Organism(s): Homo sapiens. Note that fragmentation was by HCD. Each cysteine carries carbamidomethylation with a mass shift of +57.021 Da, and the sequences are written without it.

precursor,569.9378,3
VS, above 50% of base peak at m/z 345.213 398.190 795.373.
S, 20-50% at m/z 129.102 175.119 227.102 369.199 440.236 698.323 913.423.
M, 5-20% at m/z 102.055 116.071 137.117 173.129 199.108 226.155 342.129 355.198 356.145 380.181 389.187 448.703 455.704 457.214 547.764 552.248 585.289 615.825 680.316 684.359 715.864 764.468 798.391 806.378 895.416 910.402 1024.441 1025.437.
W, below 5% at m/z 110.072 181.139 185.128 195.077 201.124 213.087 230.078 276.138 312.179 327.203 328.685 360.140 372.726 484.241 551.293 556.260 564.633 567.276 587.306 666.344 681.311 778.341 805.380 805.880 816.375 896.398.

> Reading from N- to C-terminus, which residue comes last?
R, that is, arginine.

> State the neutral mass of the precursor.
Taking the proton mass 1.00728 off the m/z and then multiplying by 3 gives 1706.792 Da.

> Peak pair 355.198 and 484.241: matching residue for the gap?
For a gap of 129.043, the match is glutamate (E), with residue mass 129.043.

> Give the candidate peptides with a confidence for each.
PKEETVNDPEEAGHR (99%)

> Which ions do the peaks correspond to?
398.190  y7++
795.373  y7+
913.423  b8+
440.236  y4+
698.323  y6+
369.199  y3+
227.102  internal PE
175.119  y1+
226.155  b2+
457.214  b8++
684.359  b6+
199.108  internal PE-CO
798.391  b7+
389.187  y7-H2O++
1025.437  y9+ iso1
356.145  internal PEE
680.316  y6-H2O+
910.402  y8+
1024.441  y9+
552.248  y5-NH3+
102.055  immonium E
342.129  internal DPE
585.289  b5+
448.703  b8-NH3++
355.198  b3+
455.704  y8++
173.129  internal TV-CO
895.416  b8-H2O+
110.072  immonium H
484.241  b4+
327.203  a3+
805.880  y14++
276.138  y5-H2O++
201.124  internal TV
666.344  b6-H2O+
896.398  b8-NH3+
778.341  y7-NH3+
230.078  internal ND
567.276  b5-H2O+
213.087  internal DP
360.140  internal EET
312.179  y2+